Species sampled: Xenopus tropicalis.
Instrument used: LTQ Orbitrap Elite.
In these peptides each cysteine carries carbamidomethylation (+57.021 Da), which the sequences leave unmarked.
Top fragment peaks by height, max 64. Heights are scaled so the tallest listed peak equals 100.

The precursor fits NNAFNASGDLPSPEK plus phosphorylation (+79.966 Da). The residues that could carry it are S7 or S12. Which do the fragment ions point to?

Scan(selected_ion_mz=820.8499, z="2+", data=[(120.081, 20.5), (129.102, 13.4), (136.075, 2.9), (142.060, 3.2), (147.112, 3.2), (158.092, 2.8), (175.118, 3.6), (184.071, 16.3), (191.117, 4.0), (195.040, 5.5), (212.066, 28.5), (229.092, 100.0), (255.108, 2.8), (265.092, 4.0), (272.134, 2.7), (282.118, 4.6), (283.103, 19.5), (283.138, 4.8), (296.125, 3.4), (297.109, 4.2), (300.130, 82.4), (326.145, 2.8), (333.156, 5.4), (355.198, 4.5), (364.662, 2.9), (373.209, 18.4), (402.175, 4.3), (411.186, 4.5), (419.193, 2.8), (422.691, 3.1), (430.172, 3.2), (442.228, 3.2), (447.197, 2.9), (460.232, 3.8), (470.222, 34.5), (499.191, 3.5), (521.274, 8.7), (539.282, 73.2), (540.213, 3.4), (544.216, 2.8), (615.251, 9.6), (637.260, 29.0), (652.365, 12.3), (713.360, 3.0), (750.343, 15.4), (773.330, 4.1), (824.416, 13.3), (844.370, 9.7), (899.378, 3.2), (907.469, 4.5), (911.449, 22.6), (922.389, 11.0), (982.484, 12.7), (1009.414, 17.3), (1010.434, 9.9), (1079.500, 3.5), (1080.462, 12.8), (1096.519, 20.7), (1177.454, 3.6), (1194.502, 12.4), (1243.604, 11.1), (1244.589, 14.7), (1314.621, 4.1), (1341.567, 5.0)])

S12 is the modified position, so the peptide reads NNAFNASGDLPS(+79.97)PEK. y5 at 637.260, y6 at 750.343 and y8 at 922.389 can be explained by S12 but not by S7.

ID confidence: firm, 99%
Fragment annotation:
y1: 147.112
y3: 373.209
y5: 637.260
y6: 750.343
y8: 922.389
y9: 1009.414
y10: 1080.462
y11: 1194.502
y12: 1341.567
b2: 229.092
b3: 300.130
b4: 447.197
y1-H2O: 129.102
y3-H2O: 355.198
y4-H3PO4: 442.228
y5-H3PO4: 539.282
y6-H3PO4: 652.365
y8-H3PO4: 824.416
y9-H3PO4: 911.449
y10-H3PO4: 982.484
y11-H3PO4: 1096.519
y12-H3PO4: 1243.604
y13-H3PO4: 1314.621
b2-NH3: 212.066
b3-H2O: 282.118
b3-NH3: 283.103
b4-NH3: 430.172
b5-NH3: 544.216
b6-NH3: 615.251
a3: 272.134
internal-NAF: 333.156
immonium F: 120.081
y9 iso1: 1010.434
y12-H3PO4 iso1: 1244.589